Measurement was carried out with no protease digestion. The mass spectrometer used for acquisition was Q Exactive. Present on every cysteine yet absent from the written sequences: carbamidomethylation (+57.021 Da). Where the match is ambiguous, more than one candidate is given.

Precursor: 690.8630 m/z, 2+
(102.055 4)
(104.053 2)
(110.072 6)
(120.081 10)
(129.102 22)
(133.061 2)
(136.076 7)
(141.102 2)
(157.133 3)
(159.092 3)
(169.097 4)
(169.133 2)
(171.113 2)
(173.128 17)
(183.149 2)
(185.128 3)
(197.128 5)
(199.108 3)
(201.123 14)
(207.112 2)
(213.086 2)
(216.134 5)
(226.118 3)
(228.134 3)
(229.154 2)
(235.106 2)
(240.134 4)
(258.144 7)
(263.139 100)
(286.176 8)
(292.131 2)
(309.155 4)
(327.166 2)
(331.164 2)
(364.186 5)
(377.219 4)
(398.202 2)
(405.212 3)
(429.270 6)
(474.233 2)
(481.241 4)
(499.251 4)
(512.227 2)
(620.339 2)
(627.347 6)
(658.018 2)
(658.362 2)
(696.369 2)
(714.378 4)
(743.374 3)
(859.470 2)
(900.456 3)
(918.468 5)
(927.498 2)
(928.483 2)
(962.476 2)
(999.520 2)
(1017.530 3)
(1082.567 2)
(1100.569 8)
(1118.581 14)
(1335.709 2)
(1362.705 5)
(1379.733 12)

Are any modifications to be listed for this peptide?
Negative.

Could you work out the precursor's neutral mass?
M = (m/z − 1.00728) × 2 = 1379.711 Da.

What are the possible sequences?
- SLGFSKPAASATPF: 0.99

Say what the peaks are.
263.14 -> y2, 173.13 -> a2, 1118.58 -> b12, 201.12 -> b2, 120.08 -> Imm-F, 1100.57 -> b12-H2O, 258.14 -> b3, 216.13 -> SK internal, 364.19 -> y3, 377.22 -> a4, 240.13 -> b3-H2O, 499.25 -> PAASAT internal, 169.10 -> PA internal, 743.37 -> y8-H2O, 405.21 -> b4, 199.11 -> TP internal, 1017.53 -> b11, 171.11 -> LG internal, 620.34 -> b6, 207.11 -> FS-CO internal, 859.47 -> b9, 928.48 -> b10-H2O, 327.17 -> PAAS internal, 398.20 -> PAASA internal, 235.11 -> FS internal, 474.23 -> b5-H2O, 999.52 -> b11-H2O, 292.13 -> GFS internal, 141.10 -> PA-CO internal

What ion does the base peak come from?
Ion y2 is the peak at m/z 263.139: the last 2 residues (PF), charge 1+.

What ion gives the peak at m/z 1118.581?
The identity of the m/z 1118.581 peak is b12: the first 12 residues (SLGFSKPAASAT), charge 1+.

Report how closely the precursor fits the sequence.
Theory gives m/z 690.8615; the error is then +2.1 ppm.